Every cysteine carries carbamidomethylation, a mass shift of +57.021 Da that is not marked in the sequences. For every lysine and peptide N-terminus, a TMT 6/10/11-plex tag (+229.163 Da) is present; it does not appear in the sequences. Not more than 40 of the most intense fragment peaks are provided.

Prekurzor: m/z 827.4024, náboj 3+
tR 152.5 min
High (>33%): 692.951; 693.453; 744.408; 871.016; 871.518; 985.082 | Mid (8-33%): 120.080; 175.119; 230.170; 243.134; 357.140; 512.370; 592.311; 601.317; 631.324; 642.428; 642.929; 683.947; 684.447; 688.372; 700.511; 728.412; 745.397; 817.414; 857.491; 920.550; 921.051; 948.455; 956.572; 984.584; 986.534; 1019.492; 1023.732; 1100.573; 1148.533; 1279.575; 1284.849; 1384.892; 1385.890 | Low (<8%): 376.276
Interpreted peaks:
175.119,y1
688.372,y6
817.414,y7
948.455,y8
1019.492,y9
1148.533,y10
1279.575,y11
631.324,b5
744.408,b6
857.491,b7
986.534,b8
1100.573,b9
230.170,whole tag
Leading candidate: AGSGELLENTMEAMENSLAQR
Match probability: 0.99
Molecular formula: C98[13C]4H171N28[15N]O38S2
Theoretical neutral mass: 2479.1886 Da
Error: -1.3 ppm
Backbone bonds with an ion: 12 of 20
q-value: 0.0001
Protein match: GP-PDE domain-containing protein (TRIB1, A0ABI7ZV15)

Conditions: Origin (species): Felis catus. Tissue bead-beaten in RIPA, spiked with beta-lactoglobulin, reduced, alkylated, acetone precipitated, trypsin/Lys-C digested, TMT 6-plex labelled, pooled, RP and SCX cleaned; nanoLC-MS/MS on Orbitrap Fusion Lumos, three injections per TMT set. Conditions of this sample: material: kidney medulla. Proteins were proteolysed with trypsin. The spectra were recorded on Orbitrap Fusion Lumos.